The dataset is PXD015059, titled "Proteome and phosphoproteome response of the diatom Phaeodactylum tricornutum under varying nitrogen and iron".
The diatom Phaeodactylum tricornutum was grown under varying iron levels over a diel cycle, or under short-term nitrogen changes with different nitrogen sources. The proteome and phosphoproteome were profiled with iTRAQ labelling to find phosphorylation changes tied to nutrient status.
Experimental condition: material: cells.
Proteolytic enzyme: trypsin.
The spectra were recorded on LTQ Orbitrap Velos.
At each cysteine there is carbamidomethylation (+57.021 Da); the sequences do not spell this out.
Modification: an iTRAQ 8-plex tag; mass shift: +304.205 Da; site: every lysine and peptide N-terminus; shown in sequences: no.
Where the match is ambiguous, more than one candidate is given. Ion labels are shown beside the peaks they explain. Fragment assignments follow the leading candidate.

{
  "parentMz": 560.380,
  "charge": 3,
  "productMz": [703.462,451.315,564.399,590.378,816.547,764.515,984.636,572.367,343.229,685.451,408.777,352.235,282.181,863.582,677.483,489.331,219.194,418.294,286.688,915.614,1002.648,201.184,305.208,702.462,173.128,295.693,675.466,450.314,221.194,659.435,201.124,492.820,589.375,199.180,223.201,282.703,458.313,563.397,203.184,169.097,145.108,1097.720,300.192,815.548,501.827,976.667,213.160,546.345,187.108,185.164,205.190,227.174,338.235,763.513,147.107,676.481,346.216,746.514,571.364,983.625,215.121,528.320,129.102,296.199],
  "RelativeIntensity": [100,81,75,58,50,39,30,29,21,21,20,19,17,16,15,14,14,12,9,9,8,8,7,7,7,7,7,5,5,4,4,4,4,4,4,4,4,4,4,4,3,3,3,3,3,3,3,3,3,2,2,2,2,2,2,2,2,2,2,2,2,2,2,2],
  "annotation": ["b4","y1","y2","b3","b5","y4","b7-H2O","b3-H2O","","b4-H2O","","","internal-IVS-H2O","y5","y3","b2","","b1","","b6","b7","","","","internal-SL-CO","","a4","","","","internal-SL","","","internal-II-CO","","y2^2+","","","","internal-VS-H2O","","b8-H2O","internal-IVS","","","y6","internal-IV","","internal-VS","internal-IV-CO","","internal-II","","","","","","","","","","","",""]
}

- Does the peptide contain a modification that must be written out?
  Modifications to report: none.

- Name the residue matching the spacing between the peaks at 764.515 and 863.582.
  Taking the difference yields 99.067, in agreement with valine (V), residue mass 99.068.

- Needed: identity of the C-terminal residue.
  The residue is lysine (K).

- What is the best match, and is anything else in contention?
  LATIIVSLLK, very strong

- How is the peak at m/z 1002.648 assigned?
  Peak at m/z 1002.648, assigned b7: the first 7 residues (LATIIVS), charge 1+.